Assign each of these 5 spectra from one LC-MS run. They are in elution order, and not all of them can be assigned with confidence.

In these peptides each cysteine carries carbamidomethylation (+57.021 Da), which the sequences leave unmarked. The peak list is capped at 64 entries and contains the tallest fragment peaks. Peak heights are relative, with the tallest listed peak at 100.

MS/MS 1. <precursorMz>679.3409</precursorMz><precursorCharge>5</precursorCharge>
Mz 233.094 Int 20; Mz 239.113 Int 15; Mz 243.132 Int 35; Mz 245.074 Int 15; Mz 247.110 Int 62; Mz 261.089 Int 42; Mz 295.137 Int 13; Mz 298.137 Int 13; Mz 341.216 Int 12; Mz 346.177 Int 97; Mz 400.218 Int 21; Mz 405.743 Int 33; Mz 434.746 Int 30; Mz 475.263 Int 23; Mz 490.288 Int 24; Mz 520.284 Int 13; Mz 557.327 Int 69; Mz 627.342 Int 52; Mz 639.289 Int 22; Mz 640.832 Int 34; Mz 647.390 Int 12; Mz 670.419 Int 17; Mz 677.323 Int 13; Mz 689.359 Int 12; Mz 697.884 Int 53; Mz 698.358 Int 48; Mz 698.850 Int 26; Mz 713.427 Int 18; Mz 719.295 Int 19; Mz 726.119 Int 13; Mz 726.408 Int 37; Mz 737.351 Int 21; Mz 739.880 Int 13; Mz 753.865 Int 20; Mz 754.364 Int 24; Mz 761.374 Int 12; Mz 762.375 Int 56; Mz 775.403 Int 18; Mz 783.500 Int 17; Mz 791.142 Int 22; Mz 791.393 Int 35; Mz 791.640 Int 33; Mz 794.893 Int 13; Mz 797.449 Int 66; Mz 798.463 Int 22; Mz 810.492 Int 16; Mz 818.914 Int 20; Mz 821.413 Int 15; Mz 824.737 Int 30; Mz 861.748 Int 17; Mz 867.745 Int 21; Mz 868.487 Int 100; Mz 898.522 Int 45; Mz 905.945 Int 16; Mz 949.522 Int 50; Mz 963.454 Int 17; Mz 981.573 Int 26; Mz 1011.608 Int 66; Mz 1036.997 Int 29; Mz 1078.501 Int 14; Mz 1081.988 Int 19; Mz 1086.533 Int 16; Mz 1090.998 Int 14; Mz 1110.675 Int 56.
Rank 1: MVMEIGAHPAELKDEVCSPGGTTIAAVHTLEK with an M+1 precursor
Probability: 90%
Cleavages seen: 8 of 31
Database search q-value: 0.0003
Protein: Pyrroline-5-carboxylate reductase (TRIADDRAFT_27568, B3S202)
Peak identities:
Mz 233.094 Int 20 "?"; Mz 239.113 Int 15 "?"; Mz 243.132 Int 35 "?"; Mz 245.074 Int 15 "?"; Mz 247.110 Int 62 "?"; Mz 261.089 Int 42 "?"; Mz 295.137 Int 13 "?"; Mz 298.137 Int 13 "int(PAE)"; Mz 341.216 Int 12 "?"; Mz 346.177 Int 97 "?"; Mz 400.218 Int 21 "?"; Mz 405.743 Int 33 "?"; Mz 434.746 Int 30 "y8++"; Mz 475.263 Int 23 "?"; Mz 490.288 Int 24 "y4"; Mz 520.284 Int 13 "?"; Mz 557.327 Int 69 "?"; Mz 627.342 Int 52 "y5"; Mz 639.289 Int 22 "?"; Mz 640.832 Int 34 "?"; Mz 647.390 Int 12 "?"; Mz 670.419 Int 17 "?"; Mz 677.323 Int 13 "?"; Mz 689.359 Int 12 "?"; Mz 697.884 Int 53 "y14++"; Mz 698.358 Int 48 "?"; Mz 698.850 Int 26 "?"; Mz 713.427 Int 18 "?"; Mz 719.295 Int 19 "?"; Mz 726.119 Int 13 "?"; Mz 726.408 Int 37 "y6"; Mz 737.351 Int 21 "?"; Mz 739.880 Int 13 "?"; Mz 753.865 Int 20 "?"; Mz 754.364 Int 24 "?"; Mz 761.374 Int 12 "?"; Mz 762.375 Int 56 "?"; Mz 775.403 Int 18 "?"; Mz 783.500 Int 17 "?"; Mz 791.142 Int 22 "?"; Mz 791.393 Int 35 "?"; Mz 791.640 Int 33 "?"; Mz 794.893 Int 13 "?"; Mz 797.449 Int 66 "y7"; Mz 798.463 Int 22 "?"; Mz 810.492 Int 16 "?"; Mz 818.914 Int 20 "?"; Mz 821.413 Int 15 "y16++"; Mz 824.737 Int 30 "?"; Mz 861.748 Int 17 "?"; Mz 867.745 Int 21 "?"; Mz 868.487 Int 100 "y8"; Mz 898.522 Int 45 "?"; Mz 905.945 Int 16 "?"; Mz 949.522 Int 50 "?"; Mz 963.454 Int 17 "?"; Mz 981.573 Int 26 "y9"; Mz 1011.608 Int 66 "?"; Mz 1036.997 Int 29 "?"; Mz 1078.501 Int 14 "?"; Mz 1081.988 Int 19 "?"; Mz 1086.533 Int 16 "?"; Mz 1090.998 Int 14 "?"; Mz 1110.675 Int 56 "?".

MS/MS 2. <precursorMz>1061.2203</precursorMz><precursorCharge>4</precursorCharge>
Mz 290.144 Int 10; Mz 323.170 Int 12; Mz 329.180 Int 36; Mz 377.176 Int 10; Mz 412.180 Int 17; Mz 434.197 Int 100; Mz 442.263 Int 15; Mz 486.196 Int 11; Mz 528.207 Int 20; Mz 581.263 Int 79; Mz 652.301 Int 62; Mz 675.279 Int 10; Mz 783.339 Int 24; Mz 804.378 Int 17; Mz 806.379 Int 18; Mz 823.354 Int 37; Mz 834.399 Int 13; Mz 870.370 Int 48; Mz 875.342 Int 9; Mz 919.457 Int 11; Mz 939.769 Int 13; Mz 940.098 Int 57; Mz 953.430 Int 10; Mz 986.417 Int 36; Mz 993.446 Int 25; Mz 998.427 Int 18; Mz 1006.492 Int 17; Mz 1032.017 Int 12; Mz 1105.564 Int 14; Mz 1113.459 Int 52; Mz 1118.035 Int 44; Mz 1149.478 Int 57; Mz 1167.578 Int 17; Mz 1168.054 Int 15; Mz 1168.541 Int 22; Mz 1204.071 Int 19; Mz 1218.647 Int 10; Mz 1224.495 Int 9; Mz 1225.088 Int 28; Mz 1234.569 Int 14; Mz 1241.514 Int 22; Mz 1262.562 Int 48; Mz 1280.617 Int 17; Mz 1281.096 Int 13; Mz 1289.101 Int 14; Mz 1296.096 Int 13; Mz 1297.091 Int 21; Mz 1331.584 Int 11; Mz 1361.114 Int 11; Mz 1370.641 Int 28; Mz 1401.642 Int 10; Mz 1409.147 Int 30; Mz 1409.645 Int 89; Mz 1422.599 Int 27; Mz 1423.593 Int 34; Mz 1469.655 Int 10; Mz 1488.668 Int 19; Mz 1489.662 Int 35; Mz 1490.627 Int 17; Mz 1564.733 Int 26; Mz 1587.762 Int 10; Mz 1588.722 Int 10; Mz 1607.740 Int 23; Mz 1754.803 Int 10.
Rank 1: SRYDSVDYYLCPEGQAYN(+0.98)DIELVYDKEFCEQLEK with an M+2 precursor
Probability: 60%
Runners-up: SRYDSVDYYLCPEGQAYNDIELVYDKEFCEQLEK with an M+3 precursor, 20%; SRYDSVDYYLCPEGQ(+0.98)AYNDIELVYDKEFCEQLEK with an M+2 precursor, 10%
Protein: Glutamate--cysteine ligase (TRIADDRAFT_27750, B3S219)
Peak identities for the first candidate:
Mz 290.144 Int 10 "?"; Mz 323.170 Int 12 "?"; Mz 329.180 Int 36 "?"; Mz 377.176 Int 10 "?"; Mz 412.180 Int 17 "b7++"; Mz 434.197 Int 100 "?"; Mz 442.263 Int 15 "?"; Mz 486.196 Int 11 "?"; Mz 528.207 Int 20 "?"; Mz 581.263 Int 79 "?"; Mz 652.301 Int 62 "?"; Mz 675.279 Int 10 "?"; Mz 783.339 Int 24 "?"; Mz 804.378 Int 17 "?"; Mz 806.379 Int 18 "y6"; Mz 823.354 Int 37 "b7"; Mz 834.399 Int 13 "?"; Mz 870.370 Int 48 "?"; Mz 875.342 Int 9 "?"; Mz 919.457 Int 11 "?"; Mz 939.769 Int 13 "?"; Mz 940.098 Int 57 "y23+++"; Mz 953.430 Int 10 "y7"; Mz 986.417 Int 36 "b8"; Mz 993.446 Int 25 "y24+++"; Mz 998.427 Int 18 "?"; Mz 1006.492 Int 17 "?"; Mz 1032.017 Int 12 "?"; Mz 1105.564 Int 14 "?"; Mz 1113.459 Int 52 "?"; Mz 1118.035 Int 44 "?"; Mz 1149.478 Int 57 "b9"; Mz 1167.578 Int 17 "?"; Mz 1168.054 Int 15 "?"; Mz 1168.541 Int 22 "y18++"; Mz 1204.071 Int 19 "y19++"; Mz 1218.647 Int 10 "?"; Mz 1224.495 Int 9 "?"; Mz 1225.088 Int 28 "?"; Mz 1234.569 Int 14 "a10"; Mz 1241.514 Int 22 "?"; Mz 1262.562 Int 48 "b10"; Mz 1280.617 Int 17 "?"; Mz 1281.096 Int 13 "?"; Mz 1289.101 Int 14 "?"; Mz 1296.096 Int 13 "?"; Mz 1297.091 Int 21 "?"; Mz 1331.584 Int 11 "?"; Mz 1361.114 Int 11 "y22++"; Mz 1370.641 Int 28 "?"; Mz 1401.642 Int 10 "?"; Mz 1409.147 Int 30 "?"; Mz 1409.645 Int 89 "y23++"; Mz 1422.599 Int 27 "b11"; Mz 1423.593 Int 34 "b11 iso1"; Mz 1469.655 Int 10 "?"; Mz 1488.668 Int 19 "y11"; Mz 1489.662 Int 35 "y24++"; Mz 1490.627 Int 17 "?"; Mz 1564.733 Int 26 "?"; Mz 1587.762 Int 10 "y12"; Mz 1588.722 Int 10 "?"; Mz 1607.740 Int 23 "?"; Mz 1754.803 Int 10 "?".

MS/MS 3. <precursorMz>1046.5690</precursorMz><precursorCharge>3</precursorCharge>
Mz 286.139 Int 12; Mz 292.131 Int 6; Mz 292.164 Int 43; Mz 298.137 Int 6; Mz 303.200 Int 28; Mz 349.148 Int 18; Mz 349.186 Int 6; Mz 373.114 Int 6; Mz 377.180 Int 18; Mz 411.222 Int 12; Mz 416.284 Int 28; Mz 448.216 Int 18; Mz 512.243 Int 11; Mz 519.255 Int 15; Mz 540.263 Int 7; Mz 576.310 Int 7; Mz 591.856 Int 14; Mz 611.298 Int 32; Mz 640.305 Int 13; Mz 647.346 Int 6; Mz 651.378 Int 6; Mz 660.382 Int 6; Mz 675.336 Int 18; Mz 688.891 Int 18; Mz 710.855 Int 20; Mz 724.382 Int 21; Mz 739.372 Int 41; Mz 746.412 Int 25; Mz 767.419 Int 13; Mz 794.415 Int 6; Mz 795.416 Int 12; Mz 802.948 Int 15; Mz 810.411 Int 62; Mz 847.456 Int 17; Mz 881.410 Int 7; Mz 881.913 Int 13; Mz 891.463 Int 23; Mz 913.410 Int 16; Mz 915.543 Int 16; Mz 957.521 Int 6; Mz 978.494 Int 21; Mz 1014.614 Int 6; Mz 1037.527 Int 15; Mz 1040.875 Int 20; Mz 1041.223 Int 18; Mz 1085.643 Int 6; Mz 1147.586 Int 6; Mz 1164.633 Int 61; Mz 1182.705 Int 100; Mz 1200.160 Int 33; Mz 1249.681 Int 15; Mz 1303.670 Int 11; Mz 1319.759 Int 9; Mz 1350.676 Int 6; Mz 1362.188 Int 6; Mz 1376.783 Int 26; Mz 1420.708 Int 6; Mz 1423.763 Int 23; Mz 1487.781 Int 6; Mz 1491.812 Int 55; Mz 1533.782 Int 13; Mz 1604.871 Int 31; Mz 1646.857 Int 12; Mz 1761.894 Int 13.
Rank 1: YKGYQVAPAELEAILN(+0.98)GHPAVLESAVIGVK
Probability: 99%
Cleavages seen: 19 of 29
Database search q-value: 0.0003
Protein: 4-coumarate--CoA ligase (TRIADDRAFT_37979, B3S1W0)
Peak identities:
Mz 286.139 Int 12 "int(LN(+0.98)G)"; Mz 292.131 Int 6 "?"; Mz 292.164 Int 43 "b2"; Mz 298.137 Int 6 "int(PAE)"; Mz 303.200 Int 28 "y3"; Mz 349.148 Int 18 "int(GYQ)"; Mz 349.186 Int 6 "b3"; Mz 373.114 Int 6 "?"; Mz 377.180 Int 18 "?"; Mz 411.222 Int 12 "int(PAEL)"; Mz 416.284 Int 28 "y4"; Mz 448.216 Int 18 "int(GYQV)"; Mz 512.243 Int 11 "b4"; Mz 519.255 Int 15 "?"; Mz 540.263 Int 7 "int(PAELE)"; Mz 576.310 Int 7 "?"; Mz 591.856 Int 14 "y12++"; Mz 611.298 Int 32 "int(PAELEA)"; Mz 640.305 Int 13 "b5"; Mz 647.346 Int 6 "?"; Mz 651.378 Int 6 "y13-H2O++"; Mz 660.382 Int 6 "y13++"; Mz 675.336 Int 18 "b12++"; Mz 688.891 Int 18 "y14++"; Mz 710.855 Int 20 "b13++"; Mz 724.382 Int 21 "?"; Mz 739.372 Int 41 "b6"; Mz 746.412 Int 25 "y15++"; Mz 767.419 Int 13 "?"; Mz 794.415 Int 6 "?"; Mz 795.416 Int 12 "?"; Mz 802.948 Int 15 "y16++"; Mz 810.411 Int 62 "b7"; Mz 847.456 Int 17 "?"; Mz 881.410 Int 7 "?"; Mz 881.913 Int 13 "?"; Mz 891.463 Int 23 "?"; Mz 913.410 Int 16 "?"; Mz 915.543 Int 16 "y9"; Mz 957.521 Int 6 "?"; Mz 978.494 Int 21 "b9"; Mz 1014.614 Int 6 "y10"; Mz 1037.527 Int 15 "?"; Mz 1040.875 Int 20 "precursor-NH3+++"; Mz 1041.223 Int 18 "?"; Mz 1085.643 Int 6 "y11"; Mz 1147.586 Int 6 "?"; Mz 1164.633 Int 61 "y23++"; Mz 1182.705 Int 100 "y12"; Mz 1200.160 Int 33 "y24++"; Mz 1249.681 Int 15 "y25++"; Mz 1303.670 Int 11 "b25-NH3++"; Mz 1319.759 Int 9 "y13"; Mz 1350.676 Int 6 "?"; Mz 1362.188 Int 6 "?"; Mz 1376.783 Int 26 "y14"; Mz 1420.708 Int 6 "b13"; Mz 1423.763 Int 23 "y28++"; Mz 1487.781 Int 6 "b29-NH3++"; Mz 1491.812 Int 55 "y15"; Mz 1533.782 Int 13 "b14"; Mz 1604.871 Int 31 "y16"; Mz 1646.857 Int 12 "b15"; Mz 1761.894 Int 13 "b16".

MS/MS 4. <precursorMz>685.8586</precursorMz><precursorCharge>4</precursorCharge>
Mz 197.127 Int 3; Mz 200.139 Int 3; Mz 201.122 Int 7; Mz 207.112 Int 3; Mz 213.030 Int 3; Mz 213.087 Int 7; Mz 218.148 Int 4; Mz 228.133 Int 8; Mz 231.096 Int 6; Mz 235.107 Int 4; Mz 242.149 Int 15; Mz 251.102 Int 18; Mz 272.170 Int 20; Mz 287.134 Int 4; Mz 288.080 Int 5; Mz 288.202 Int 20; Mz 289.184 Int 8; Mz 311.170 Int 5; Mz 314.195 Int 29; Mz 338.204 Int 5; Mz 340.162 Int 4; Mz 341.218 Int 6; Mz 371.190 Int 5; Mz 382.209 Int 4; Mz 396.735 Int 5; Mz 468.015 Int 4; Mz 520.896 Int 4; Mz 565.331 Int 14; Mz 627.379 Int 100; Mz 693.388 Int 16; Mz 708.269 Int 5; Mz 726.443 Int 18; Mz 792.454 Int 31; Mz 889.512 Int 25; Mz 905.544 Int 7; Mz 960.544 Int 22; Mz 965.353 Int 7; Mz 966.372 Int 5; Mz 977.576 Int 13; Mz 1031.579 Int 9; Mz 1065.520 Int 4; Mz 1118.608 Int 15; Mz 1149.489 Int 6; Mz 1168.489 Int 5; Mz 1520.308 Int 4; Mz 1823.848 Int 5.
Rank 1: ETPFSNSFEAGVLGALSAAYVPLELR with an M+2 precursor
Probability: 90%
Cleavages seen: 8 of 25
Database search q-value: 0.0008
Protein: Cytosol aminopeptidase domain-containing protein (TRIADDRAFT_28416, B3S3I1)
Peak identities:
Mz 197.127 Int 3 "int(VP)"; Mz 200.139 Int 3 "?"; Mz 201.122 Int 7 "int(LS)"; Mz 207.112 Int 3 "int(FS-CO)"; Mz 213.030 Int 3 "?"; Mz 213.087 Int 7 "b2-H2O"; Mz 218.148 Int 4 "?"; Mz 228.133 Int 8 "int(AGV)"; Mz 231.096 Int 6 "b2"; Mz 235.107 Int 4 "int(FS)"; Mz 242.149 Int 15 "int(LGA)"; Mz 251.102 Int 18 "?"; Mz 272.170 Int 20 "?"; Mz 287.134 Int 4 "?"; Mz 288.080 Int 5 "?"; Mz 288.202 Int 20 "y2"; Mz 289.184 Int 8 "?"; Mz 311.170 Int 5 "?"; Mz 314.195 Int 29 "y5++"; Mz 338.204 Int 5 "?"; Mz 340.162 Int 4 "?"; Mz 341.218 Int 6 "int(AGVL)"; Mz 371.190 Int 5 "?"; Mz 382.209 Int 4 "?"; Mz 396.735 Int 5 "?"; Mz 468.015 Int 4 "?"; Mz 520.896 Int 4 "?"; Mz 565.331 Int 14 "?"; Mz 627.379 Int 100 "y5"; Mz 693.388 Int 16 "?"; Mz 708.269 Int 5 "?"; Mz 726.443 Int 18 "y6"; Mz 792.454 Int 31 "?"; Mz 889.512 Int 25 "y7"; Mz 905.544 Int 7 "?"; Mz 960.544 Int 22 "y8"; Mz 965.353 Int 7 "?"; Mz 966.372 Int 5 "?"; Mz 977.576 Int 13 "?"; Mz 1031.579 Int 9 "y9"; Mz 1065.520 Int 4 "?"; Mz 1118.608 Int 15 "y10"; Mz 1149.489 Int 6 "b11-H2O"; Mz 1168.489 Int 5 "?"; Mz 1520.308 Int 4 "?"; Mz 1823.848 Int 5 "?".

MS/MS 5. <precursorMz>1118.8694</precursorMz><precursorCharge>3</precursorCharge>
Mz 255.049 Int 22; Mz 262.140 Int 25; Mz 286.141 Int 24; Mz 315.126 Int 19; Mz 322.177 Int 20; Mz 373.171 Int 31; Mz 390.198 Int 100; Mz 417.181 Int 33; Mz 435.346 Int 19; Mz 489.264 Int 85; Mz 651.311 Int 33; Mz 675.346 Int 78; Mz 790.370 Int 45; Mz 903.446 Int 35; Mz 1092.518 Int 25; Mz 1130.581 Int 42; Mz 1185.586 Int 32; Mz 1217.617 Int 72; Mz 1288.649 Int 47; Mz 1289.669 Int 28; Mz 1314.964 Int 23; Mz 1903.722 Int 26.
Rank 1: VMGEVIENEALMQEYDTLASNLLDWVQDK with an M+1 precursor
Probability: 90%
Cleavages seen: 11 of 28
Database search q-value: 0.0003
Protein: Spectrin beta chain (TRIADDRAFT_32414, B3SAT8)
Peak identities:
Mz 255.049 Int 22 "?"; Mz 262.140 Int 25 "y2"; Mz 286.141 Int 24 "int(GEV)"; Mz 315.126 Int 19 "?"; Mz 322.177 Int 20 "?"; Mz 373.171 Int 31 "y3-NH3"; Mz 390.198 Int 100 "y3"; Mz 417.181 Int 33 "b4"; Mz 435.346 Int 19 "?"; Mz 489.264 Int 85 "y4"; Mz 651.311 Int 33 "?"; Mz 675.346 Int 78 "y5"; Mz 790.370 Int 45 "y6"; Mz 903.446 Int 35 "y7"; Mz 1092.518 Int 25 "?"; Mz 1130.581 Int 42 "y9"; Mz 1185.586 Int 32 "b11"; Mz 1217.617 Int 72 "y10"; Mz 1288.649 Int 47 "y11"; Mz 1289.669 Int 28 "?"; Mz 1314.964 Int 23 "?"; Mz 1903.722 Int 26 "?".

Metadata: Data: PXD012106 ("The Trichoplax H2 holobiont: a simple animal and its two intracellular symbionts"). Source species: Trichoplax sp. H2. Experimental condition: material: whole animals. Cleavage enzyme: trypsin. The fragmentation method was HCD, and the measurements were made on Q Exactive.